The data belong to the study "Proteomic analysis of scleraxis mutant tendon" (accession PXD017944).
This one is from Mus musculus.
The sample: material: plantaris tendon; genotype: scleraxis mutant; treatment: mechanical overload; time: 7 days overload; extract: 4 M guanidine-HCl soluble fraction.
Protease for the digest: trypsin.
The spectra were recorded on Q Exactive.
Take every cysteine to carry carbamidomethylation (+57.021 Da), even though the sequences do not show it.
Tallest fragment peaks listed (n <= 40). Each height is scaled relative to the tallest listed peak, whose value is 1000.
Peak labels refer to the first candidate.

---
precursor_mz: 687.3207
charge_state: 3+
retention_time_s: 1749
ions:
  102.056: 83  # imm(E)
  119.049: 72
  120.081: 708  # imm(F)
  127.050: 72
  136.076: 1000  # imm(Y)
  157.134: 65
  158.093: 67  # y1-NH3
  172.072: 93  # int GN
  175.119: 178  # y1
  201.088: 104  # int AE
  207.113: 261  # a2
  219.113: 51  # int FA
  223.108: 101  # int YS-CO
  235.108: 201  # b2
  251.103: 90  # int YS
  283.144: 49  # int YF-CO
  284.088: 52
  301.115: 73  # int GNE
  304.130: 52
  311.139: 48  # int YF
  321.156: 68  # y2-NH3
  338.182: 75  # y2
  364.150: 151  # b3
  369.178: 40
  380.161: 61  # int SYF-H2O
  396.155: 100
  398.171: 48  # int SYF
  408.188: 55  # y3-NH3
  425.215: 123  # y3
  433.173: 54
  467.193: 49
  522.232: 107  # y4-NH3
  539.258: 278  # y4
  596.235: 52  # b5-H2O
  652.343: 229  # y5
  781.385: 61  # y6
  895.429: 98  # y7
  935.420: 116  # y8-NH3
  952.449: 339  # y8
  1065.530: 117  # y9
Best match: YAEYSYFALGNELNSYR
Probability correct: 99%
Alternatives: none close
Modified residues: none
Formula: C95H130N22O30
Calculated mass: 2058.9323 Da
Precursor error: +3.9 ppm
Intensity explained: 90%
Source protein: Angiopoietin-related protein 7 (Angptl7, Q8R1Q3)
Residues: 223-239
Taxon: Mus musculus